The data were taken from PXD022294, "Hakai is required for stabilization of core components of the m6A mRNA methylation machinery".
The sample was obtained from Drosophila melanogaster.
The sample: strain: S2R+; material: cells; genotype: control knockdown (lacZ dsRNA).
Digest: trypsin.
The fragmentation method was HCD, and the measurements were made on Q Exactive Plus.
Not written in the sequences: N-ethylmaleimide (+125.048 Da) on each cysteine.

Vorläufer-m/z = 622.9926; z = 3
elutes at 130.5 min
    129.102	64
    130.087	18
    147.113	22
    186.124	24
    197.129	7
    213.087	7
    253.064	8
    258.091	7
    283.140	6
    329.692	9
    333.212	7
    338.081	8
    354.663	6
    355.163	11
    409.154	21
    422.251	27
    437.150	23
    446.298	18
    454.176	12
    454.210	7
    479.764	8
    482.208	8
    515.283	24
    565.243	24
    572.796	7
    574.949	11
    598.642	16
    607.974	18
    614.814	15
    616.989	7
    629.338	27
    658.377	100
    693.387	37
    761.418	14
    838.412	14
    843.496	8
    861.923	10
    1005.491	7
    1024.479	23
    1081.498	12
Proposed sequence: CPGVKLDADGKPDLSVK
Probability correct: 0.99
PTMs: only the fixed ones
Elemental formula: C81H135N21O27S
Calculated monoisotopic mass: 1865.9557 Da
Precursor mass error: +0.1 ppm
Explained intensity: 68%
Backbone bonds with an ion: 11 of 16
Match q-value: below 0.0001
From protein: Staphylococcal nuclease domain-containing protein 1 (Tudor-SN, Q9W0S7)
Position in protein: 230-246
Species: Drosophila melanogaster
Order not fixed by the main ion series: C1-V4, P12-D13, S15-V16
Fragment assignments: 658.377 (y6), 129.102 (y1-H2O), 693.387 (y13++), 422.251 (y8++), 629.338 (y12++), 186.124 (internal-GK), 515.283 (y10++), 1024.479 (b9), 147.113 (y1), 446.298 (y4), 130.087 (y1-NH3), 838.412 (b7), 1081.498 (b10), 329.692 (y6++), 482.208 (b4), 479.764 (y9++), 843.496 (y8), 454.210 (a4), 616.989 (precursor-H2O+++), 572.796 (y11++), 333.212 (y3), 213.087 (internal-PD)